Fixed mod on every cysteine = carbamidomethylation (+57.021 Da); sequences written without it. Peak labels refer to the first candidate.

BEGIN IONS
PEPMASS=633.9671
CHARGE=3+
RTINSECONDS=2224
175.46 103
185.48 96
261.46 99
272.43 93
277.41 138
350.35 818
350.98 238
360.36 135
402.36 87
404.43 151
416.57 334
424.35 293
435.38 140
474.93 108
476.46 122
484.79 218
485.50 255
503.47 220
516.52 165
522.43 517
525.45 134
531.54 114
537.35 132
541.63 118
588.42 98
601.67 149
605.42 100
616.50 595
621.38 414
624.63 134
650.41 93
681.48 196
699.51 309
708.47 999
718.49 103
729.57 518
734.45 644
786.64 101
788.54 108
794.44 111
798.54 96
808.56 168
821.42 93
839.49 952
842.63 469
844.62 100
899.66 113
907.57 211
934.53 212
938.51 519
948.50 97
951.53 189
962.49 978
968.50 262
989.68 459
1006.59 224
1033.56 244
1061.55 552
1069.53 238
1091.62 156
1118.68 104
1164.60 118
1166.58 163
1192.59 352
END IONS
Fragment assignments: 435.38 [y3 +YPR]; 522.43 [y4 +S]; 708.47 [y5 +W]; 839.49 [y6 +M]; 938.51 [y7 +V]; 1069.53 [y8 +M]; 1166.58 [y9 +P]; 621.38 [b5]; 734.45 [b6 +L]; 416.57 [b7²⁺ +P]; 962.49 [b8 +M]; 1061.55 [b9 +V]; 531.54 [b9²⁺]; 1192.59 [b10 +M]; 821.42 [y6-H2O]
Peptide candidates:
* GREYDLPMVMWSYPR: very strong
Molecular formula: C86H126N22O23S2 | Calculated monoisotopic mass: 1898.8808 Da | Mass error: -0.7 ppm | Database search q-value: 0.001 | Order not shown by the fragments: G1-D5, Y13-R15

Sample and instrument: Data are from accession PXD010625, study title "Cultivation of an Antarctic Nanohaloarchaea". Protease for the digest: trypsin. The spectra were recorded on Orbitrap Fusion Lumos. Fragments were measured at unit resolution, so match them within 0.5 m/z.